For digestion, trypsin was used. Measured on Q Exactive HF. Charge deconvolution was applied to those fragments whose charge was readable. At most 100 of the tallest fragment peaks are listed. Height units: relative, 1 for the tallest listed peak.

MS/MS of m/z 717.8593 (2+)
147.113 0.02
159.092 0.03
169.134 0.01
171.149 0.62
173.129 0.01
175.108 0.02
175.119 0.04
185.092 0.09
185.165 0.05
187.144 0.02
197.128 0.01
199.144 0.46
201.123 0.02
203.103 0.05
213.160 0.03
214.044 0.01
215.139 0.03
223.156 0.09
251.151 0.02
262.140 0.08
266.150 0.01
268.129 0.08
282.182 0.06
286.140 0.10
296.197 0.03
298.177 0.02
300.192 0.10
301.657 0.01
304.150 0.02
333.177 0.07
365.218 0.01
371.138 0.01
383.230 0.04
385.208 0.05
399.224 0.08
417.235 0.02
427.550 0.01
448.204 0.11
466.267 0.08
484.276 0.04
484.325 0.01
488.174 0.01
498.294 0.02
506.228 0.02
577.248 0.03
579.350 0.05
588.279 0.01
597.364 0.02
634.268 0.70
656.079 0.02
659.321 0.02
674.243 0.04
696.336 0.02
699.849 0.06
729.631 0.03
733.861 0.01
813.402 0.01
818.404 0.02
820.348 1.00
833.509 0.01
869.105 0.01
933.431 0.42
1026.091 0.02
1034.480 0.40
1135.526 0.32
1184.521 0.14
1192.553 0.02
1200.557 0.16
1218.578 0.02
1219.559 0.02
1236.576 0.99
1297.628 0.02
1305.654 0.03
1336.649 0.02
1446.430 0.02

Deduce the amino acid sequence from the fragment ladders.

The neutral mass of the precursor (m/z 717.8593, 2+) is 1433.704 Da.

Here is the y series, read from the C-terminus and starting from water plus a proton (19.018):
y1 147.113: +128.095 = K
y2 262.140: +115.027 = D
y3 333.177: +71.037 = A
y4 448.204: +115.027 = D
y5 577.248: +129.044 = E
y6 634.268: +57.020 = G
y7 820.348: +186.080 = W
y8 933.431: +113.083 = L/I
y9 1034.480: +101.049 = T
y10 1135.526: +101.046 = T
y11 1236.576: +101.050 = T
Going from the last y ion to the whole peptide (MH+): 198.14 = possibly V + V

b ions read from the N-terminal end; the starting point is a proton (1.007):
b2 199.144: +198.137 = possibly V + V
b3 300.192: +101.048 = T

So far the sequence reads <gap 198.137>TTTLWGEDADK, with masses in place of the unread parts. L is written for L/I.

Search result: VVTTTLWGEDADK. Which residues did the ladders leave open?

198.137 = VV (calculated 198.137)
Whole peptide: calculated 1433.704 Da, measured 1433.704.

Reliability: 99%
Ion assignments: 147.113 [y1]; 159.092 [immonium W]; 171.149 [a2]; 173.129 [int(VT-CO)]; 175.108 [int(TT-CO)]; 185.092 [int(TT-H2O)]; 187.144 [int(TL-CO)]; 197.128 [int(TL-H2O)]; 199.144 [b2]; 201.123 [int(VT)]; 203.103 [int(TT)]; 215.139 [int(TL)]; 262.140 [y2]; 282.182 [b3-H2O]; 286.140 [int(TTT-H2O)]; 300.192 [b3]; 304.150 [int(TTT)]; 333.177 [y3]; 383.230 [b4-H2O]; 417.235 [int(TTTL)]; 448.204 [y4]; 484.276 [b5-H2O]; 488.174 [int(WGED)]; 577.248 [y5]; 597.364 [b6-H2O]; 634.268 [y6]; 659.321 [y12-H2O++]; 820.348 [y7]; 933.431 [y8]; 1034.480 [y9]; 1135.526 [y10]; 1219.559 [y11-NH3]; 1236.576 [y11]